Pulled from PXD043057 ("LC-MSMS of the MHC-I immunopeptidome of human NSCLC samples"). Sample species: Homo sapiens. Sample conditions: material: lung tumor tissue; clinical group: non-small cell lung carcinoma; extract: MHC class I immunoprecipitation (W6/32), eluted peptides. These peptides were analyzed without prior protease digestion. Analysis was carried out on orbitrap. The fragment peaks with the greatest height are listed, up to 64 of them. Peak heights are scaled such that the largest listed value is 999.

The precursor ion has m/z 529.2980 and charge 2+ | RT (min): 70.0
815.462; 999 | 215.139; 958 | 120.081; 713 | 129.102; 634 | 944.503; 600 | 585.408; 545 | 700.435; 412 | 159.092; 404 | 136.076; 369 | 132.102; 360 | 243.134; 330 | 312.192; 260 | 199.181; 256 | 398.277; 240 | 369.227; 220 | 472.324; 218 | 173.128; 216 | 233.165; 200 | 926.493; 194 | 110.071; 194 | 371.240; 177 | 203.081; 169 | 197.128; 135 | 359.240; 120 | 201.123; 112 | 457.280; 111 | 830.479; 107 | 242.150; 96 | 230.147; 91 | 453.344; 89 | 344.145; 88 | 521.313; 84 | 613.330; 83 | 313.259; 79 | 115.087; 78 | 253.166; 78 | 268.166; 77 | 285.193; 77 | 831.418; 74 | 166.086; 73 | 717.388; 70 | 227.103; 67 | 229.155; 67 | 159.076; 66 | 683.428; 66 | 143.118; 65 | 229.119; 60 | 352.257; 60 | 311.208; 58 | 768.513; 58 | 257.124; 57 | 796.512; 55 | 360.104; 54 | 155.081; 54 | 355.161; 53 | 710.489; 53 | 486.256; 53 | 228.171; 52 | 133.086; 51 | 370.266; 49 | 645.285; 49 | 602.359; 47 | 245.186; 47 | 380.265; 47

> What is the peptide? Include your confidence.
  LEDDLLRAL [firm, 99%]

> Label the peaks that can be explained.
132.102: y1 +L, 359.240: y3 +RA, 472.324: y4 +L, 585.408: y5 +L, 700.435: y6 +D, 815.462: y7 +D, 944.503: y8 +E, 243.134: b2 +LE, 926.493: b8, 215.139: a2, 201.123: int(DL-CO), 229.119: int(DL), 344.145: int(DDL), 360.104: int(EDD)

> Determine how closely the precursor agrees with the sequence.
By calculation the m/z is 529.2980, which means an error of -0.1 ppm.

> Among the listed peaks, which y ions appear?
y1, y3, y4, y5, y6, y7 and y8.

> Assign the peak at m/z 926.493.
Peak at m/z 926.493, assigned b8: the first 8 residues (LEDDLLRA), charge 1+.

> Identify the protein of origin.
Probable E3 ubiquitin-protein ligase HERC6 (HERC6, Q8IVU3), residues 461 to 469.